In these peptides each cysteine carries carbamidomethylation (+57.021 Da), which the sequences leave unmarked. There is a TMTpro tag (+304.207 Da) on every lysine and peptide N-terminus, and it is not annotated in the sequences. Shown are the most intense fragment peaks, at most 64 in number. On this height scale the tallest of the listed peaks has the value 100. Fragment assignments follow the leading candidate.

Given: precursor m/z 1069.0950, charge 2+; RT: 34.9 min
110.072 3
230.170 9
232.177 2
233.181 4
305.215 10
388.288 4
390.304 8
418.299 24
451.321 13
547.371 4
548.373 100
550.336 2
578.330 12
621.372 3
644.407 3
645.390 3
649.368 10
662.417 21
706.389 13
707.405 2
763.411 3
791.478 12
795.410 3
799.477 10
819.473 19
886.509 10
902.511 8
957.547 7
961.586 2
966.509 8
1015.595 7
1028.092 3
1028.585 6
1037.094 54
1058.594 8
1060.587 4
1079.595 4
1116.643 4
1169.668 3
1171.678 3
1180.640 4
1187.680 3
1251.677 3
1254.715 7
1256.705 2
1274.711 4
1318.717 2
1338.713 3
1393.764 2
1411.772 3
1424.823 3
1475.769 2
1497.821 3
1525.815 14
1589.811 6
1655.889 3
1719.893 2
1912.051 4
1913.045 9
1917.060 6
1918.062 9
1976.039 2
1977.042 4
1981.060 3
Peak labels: y1+ = 451.321, y2+ = 548.373, y3+ = 662.417, y4+ = 799.477, y5+ = 886.509, y6+ = 957.547, y7+ = 1058.594, y8+ = 1171.678, y9+ = 1318.717, y13+ = 1719.893, b1+ = 418.299, b2+ = 578.330, b3+ = 649.368, b4+ = 706.389, b5+ = 819.473, b6+ = 966.509, b7+ = 1079.595, b8+ = 1180.640, b9+ = 1251.677, b10+ = 1338.713, b11+ = 1475.769, b12+ = 1589.811, b12++ = 795.410, y3-H2O+ = 644.407, y3-NH3+ = 645.390, y9-CH4SO+ = 1254.715, y11-CH4SO+ = 1424.823, y13-CH4SO+ = 1655.889, b6-CH4SO+ = 902.511, b7-CH4SO+ = 1015.595, b8-CH4SO+ = 1116.643, b9-CH4SO+ = 1187.680, b10-CH4SO+ = 1274.711, b11-CH4SO+ = 1411.772, b12-CH4SO+ = 1525.815, a1+ = 390.304, a2+ = 550.336, a3+ = 621.372, a5+ = 791.478, precursor-CH4SO++ = 1037.094, precursor-NH3++ = 1060.587, H immonium = 110.072, intact tag = 305.215
Suggested sequence: LCAGIM[+15.9949]ITASHNPK, high
Intensity explained: 84%
Bond coverage: 13 of 13
Precursor neutral mass: 2136.175 Da
Order not fixed by the main ion series: none

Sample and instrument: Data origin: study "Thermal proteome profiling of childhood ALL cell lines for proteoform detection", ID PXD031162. In terms of species, the sample is from Homo sapiens. The proteins were cleaved with trypsin. Instrument: Q Exactive HF (fragmentation by HCD).